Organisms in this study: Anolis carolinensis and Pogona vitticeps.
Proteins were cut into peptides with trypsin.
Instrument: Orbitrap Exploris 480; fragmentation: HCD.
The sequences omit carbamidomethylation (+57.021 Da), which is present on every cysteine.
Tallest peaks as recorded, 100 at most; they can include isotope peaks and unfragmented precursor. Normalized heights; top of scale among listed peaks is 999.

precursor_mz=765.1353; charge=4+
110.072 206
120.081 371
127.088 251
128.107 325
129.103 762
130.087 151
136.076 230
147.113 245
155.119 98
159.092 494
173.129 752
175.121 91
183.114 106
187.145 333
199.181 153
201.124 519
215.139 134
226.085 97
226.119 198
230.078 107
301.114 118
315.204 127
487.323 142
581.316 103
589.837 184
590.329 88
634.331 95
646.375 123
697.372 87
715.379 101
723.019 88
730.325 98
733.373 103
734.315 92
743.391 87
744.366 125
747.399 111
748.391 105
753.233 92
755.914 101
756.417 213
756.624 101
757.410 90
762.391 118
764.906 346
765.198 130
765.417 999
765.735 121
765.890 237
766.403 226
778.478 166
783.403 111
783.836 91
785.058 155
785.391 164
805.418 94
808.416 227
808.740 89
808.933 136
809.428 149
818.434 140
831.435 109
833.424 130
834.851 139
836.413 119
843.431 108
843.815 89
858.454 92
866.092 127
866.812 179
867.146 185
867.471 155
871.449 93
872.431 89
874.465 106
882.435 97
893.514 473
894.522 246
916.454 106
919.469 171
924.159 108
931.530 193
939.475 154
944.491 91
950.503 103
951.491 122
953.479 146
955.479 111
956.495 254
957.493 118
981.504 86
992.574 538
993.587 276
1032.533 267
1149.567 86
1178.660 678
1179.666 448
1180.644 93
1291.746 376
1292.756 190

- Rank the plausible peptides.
  VTLDNAFMEKCDENVLWVDYKNLIK - 99%

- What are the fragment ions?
  147.113	y1 +K
187.145	y3++ +LI
487.323	y4 +N
778.478	y6 +YK
893.514	y7 +D
992.574	y8 +V
1178.660	y9 +W
589.837	y9++
1291.746	y10 +L
646.375	y10++
201.124	b2 +VT
1149.567	b10
129.103	y1-H2O
130.087	y1-NH3
581.316	y9-NH3++
808.933	y13-NH3++
183.114	b2-H2O
744.366	b7-NH3
173.129	a2
215.139	internal-TL
230.078	internal-DN
301.114	internal-DNA
120.081	Imm-F
136.076	Imm-Y
159.092	Imm-W
809.428	y13-NH3++ iso1
894.522	y7 iso1
1179.666	y9 iso1
1292.756	y10 iso1

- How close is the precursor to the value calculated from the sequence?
  The m/z should be 765.1320 in theory, so the error is +4.4 ppm.